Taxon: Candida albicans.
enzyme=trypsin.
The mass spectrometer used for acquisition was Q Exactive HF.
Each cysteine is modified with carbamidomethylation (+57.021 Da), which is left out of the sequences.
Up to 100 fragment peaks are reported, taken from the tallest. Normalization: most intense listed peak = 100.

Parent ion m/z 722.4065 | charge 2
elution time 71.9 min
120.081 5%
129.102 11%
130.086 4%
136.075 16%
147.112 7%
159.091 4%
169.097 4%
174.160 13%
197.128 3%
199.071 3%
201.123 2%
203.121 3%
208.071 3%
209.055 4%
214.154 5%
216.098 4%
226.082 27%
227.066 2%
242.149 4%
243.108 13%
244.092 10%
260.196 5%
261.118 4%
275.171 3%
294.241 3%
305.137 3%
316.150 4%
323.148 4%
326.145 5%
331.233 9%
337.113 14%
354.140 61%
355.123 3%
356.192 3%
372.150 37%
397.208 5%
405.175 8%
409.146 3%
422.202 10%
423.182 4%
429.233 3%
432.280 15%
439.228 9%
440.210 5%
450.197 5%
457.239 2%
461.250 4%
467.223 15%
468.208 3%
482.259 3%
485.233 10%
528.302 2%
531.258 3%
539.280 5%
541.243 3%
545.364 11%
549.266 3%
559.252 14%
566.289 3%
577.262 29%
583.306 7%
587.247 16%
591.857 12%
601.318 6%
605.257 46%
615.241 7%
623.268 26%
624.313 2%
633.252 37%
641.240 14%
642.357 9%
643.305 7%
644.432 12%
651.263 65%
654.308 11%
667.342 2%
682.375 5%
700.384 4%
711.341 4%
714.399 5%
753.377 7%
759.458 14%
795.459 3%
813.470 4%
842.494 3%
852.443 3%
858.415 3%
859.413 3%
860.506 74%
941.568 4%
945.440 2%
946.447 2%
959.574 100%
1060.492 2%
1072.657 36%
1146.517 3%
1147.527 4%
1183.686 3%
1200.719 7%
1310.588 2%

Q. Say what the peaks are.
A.
  147.11 y1
  260.20 y2
  331.23 y3
  432.28 y4
  545.36 y5
  644.43 y6
  759.46 y7
  860.51 y8
  959.57 y9
  1072.66 y10
  1200.72 y11
  244.09 b2
  372.15 b3
  485.23 b4
  129.10 y1-H2O
  130.09 y1-NH3
  842.49 y8-H2O
  941.57 y9-H2O
  1183.69 y11-NH3
  591.86 y11-H2O 2+
  226.08 b2-H2O
  227.07 b2-NH3
  354.14 b3-H2O
  355.12 b3-NH3
  467.22 b4-H2O
  468.21 b4-NH3
  566.29 b5-H2O
  667.34 b6-H2O
  216.10 a2
  457.24 a4
  201.12 internal VT
  214.15 internal QI-CO
  242.15 internal QI
  243.11 internal NQ
  316.15 internal VTD
  356.19 internal NQI
  429.23 internal IVTD

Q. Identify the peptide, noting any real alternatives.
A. {"ENQIVTDVLTAIK": "99%"}

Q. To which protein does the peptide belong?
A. Opaque-phase-specific protein OP4 (CAALFM_C405580CA, Q5A470), residues 67 to 79.